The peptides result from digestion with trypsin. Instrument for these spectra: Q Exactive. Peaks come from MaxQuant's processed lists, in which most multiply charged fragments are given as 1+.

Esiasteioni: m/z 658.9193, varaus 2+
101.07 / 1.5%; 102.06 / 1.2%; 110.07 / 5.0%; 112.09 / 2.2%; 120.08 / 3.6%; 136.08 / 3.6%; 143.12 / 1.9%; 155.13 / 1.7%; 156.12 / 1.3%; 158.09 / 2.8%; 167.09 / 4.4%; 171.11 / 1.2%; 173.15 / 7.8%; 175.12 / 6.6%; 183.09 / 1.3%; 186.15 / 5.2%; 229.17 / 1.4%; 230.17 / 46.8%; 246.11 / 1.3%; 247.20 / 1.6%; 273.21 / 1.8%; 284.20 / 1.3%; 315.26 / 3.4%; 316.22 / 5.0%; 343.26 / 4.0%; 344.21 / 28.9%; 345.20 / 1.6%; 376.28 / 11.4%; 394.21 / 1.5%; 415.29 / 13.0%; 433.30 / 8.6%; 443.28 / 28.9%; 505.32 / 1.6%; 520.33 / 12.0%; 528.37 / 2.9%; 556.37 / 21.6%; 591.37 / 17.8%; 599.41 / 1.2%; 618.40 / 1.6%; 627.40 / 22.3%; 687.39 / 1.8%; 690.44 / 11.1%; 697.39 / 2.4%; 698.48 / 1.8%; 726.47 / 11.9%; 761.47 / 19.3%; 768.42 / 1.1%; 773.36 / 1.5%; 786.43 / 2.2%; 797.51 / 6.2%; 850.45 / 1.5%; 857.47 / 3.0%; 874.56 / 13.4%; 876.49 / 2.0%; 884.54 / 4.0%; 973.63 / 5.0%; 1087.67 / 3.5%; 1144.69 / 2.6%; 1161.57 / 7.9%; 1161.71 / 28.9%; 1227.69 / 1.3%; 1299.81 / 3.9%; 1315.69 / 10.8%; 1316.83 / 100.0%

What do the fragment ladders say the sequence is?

The precursor appears at m/z 658.9193 with charge 2+; its neutral mass is 1315.824 Da.

y series, C-terminal end first, starting from the mass of water plus a proton (19.018):
y1 376.28: +357.26 = K(+229.16)
y2 433.30: +57.02 = G
y3 520.33: +87.03 = S
y4 591.37: +71.04 = A
y5 690.44: +99.07 = V
y6 761.47: +71.03 = A
y7 874.56: +113.09 = L/I
y8 973.63: +99.07 = V
Mass difference, last y ion to MH+: 343.20 = N with the terminal +229.16

Take a proton (1.007) as the start and read the b series from the N-terminus:
b1 344.21: +343.20 = N with the terminal +229.16
b2 443.28: +99.07 = V
b3 556.37: +113.09 = L/I
b4 627.40: +71.03 = A
b5 726.47: +99.07 = V
b6 797.51: +71.04 = A
b7 884.54: +87.03 = S
Step from the last b ion to MH+ less water: 414.28 = a gap that fits G + K(+229.16) (order open)

For the matched peptide, [TMT6plex]-NVIAVASGK[TMT6plex], the calculated mass is 1315.823 Da. These steps cannot tell L from I.

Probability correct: 0.99
Ion assignments:
143.12,internal AV-CO
171.11,internal AV
230.17,tag ion
284.20,internal VIA
316.22,a_1
344.21,b_1
376.28,y_1
415.29,a_2
433.30,y_2
443.28,b_2
520.33,y_3
528.37,a_3
556.37,b_3
591.37,y_4
599.41,a_4
627.40,b_4
690.44,y_5
698.48,a_5
726.47,b_5
761.47,y_6
797.51,b_6
874.56,y_7
884.54,b_7
973.63,y_8
1316.83,precursor